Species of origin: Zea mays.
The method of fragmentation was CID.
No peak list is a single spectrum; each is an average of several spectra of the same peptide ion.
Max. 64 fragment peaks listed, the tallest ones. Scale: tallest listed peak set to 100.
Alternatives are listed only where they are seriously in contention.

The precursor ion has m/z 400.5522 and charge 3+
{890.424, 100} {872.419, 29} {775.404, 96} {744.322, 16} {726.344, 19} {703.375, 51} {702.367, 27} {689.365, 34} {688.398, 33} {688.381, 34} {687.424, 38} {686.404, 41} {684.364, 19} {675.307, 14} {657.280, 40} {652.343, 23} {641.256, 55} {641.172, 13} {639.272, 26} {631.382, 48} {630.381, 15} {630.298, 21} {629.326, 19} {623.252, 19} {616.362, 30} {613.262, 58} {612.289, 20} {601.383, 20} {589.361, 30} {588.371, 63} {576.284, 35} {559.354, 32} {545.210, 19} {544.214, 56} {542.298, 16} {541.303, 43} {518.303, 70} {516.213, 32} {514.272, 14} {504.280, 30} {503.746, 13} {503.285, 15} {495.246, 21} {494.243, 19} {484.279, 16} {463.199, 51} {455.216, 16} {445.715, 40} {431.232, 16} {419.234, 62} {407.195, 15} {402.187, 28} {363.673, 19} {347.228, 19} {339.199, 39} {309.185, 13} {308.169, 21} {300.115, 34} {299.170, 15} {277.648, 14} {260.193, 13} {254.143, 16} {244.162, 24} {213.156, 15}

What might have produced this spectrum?
VLPDSFGHLSK
P(correct): 99%

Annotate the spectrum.
347.228 -> y3 | 484.279 -> y4 | 541.303 -> y5 | 688.381 -> y6 | 775.404 -> y7 | 890.424 -> y8 | 445.715 -> y8^2 | 494.243 -> y9^2 | 213.156 -> b2 | 872.419 -> y8-H2O | 300.115 -> internal PDS | 308.169 -> internal GHL | 641.256 -> internal PDSFGH | 542.298 -> y5 isotope

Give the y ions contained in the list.
y3, y4, y5, y6, y7, y8 and y9.

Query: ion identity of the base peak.
The annotation at m/z 890.424 is y8, which stands for the last 8 residues (DSFGHLSK), charge 1+.